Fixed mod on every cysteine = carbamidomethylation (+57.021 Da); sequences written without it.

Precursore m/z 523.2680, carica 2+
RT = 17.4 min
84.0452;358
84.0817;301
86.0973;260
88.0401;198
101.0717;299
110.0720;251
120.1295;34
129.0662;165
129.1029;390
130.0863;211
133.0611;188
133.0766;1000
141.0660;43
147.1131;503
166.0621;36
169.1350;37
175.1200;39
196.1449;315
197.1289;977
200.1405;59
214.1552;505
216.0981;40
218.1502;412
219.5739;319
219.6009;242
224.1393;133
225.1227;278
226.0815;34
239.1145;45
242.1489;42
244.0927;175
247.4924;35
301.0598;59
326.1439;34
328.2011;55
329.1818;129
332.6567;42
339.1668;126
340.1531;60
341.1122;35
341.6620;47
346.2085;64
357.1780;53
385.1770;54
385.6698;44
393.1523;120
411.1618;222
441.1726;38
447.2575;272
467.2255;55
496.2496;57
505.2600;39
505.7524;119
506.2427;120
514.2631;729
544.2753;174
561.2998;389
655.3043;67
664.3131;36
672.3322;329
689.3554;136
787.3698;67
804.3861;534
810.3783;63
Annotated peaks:
* 147.1131 = y1
* 218.1502 = y2
* 346.2085 = y3
* 447.2575 = y4
* 561.2998 = y5
* 689.3554 = y6
* 804.3861 = y7
* 242.1489 = b2
* 357.1780 = b3
* 129.1029 = y1-H2O
* 130.0863 = y1-NH3
* 200.1405 = y2-H2O
* 328.2011 = y3-H2O
* 544.2753 = y5-NH3
* 672.3322 = y6-NH3
* 224.1393 = b2-H2O
* 225.1227 = b2-NH3
* 339.1668 = b3-H2O
* 340.1531 = b3-NH3
* 467.2255 = b4-H2O
* 810.3783 = b7-H2O
* 101.0717 = a1
* 214.1552 = a2
* 329.1818 = a3
* 514.2631 = precursor-H2O++
* 216.0981 = int NT
* 244.0927 = int DQ
* 84.0452 = Imm-Q-NH3
* 84.0817 = Imm-K-NH3
* 86.0973 = Imm-L/I
* 88.0401 = Imm-D
Best hit: QLDQNTQAK, high, 99%
Formula: C42H72N14O17; Calculated mass: 1044.5200 Da; Mass error: +1.4 ppm; Cleavages seen: 7 of 8; Protein match: Transcription factor BTF3 (uncNacbeta, Q9VPR2); Taxon: Drosophila melanogaster; Order not shown by the fragments: Q1-L2

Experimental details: The sample under study is from Drosophila melanogaster. Sample conditions: material: flight muscle. The proteins underwent trypsin digestion. Acquired on Q Exactive HF with HCD.